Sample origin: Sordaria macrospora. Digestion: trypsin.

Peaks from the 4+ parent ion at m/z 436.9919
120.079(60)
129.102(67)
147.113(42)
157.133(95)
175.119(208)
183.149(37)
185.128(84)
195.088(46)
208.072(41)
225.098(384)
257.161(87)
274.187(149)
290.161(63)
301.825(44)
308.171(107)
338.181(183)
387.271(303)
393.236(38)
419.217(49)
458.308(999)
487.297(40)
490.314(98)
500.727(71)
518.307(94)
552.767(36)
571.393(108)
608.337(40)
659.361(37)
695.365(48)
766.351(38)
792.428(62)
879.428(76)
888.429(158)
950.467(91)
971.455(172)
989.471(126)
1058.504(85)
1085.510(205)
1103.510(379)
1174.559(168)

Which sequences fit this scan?
SHLLAHNDTNALALVR [0.99]

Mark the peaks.
ion	m/z
int LA-CO	157.133
y(1)	175.119
int LA	185.128
b(2)	225.098
y(2)-NH3	257.161
y(2)	274.187
b(3)	338.181
y(3)	387.271
y(4)	458.308
y(5)	571.393
b(6)	659.361
b(8)	888.429
b(9)	989.471
b(10)-H2O	1085.510
b(11)	1174.559
Likely interfering peptide: LGHPLPSNSFIK, charge 3, m/z 437.25; its peaks: y(1) 147.113, b(3) 308.171, b(5) 518.307, y(5) 608.337, y(7) 792.428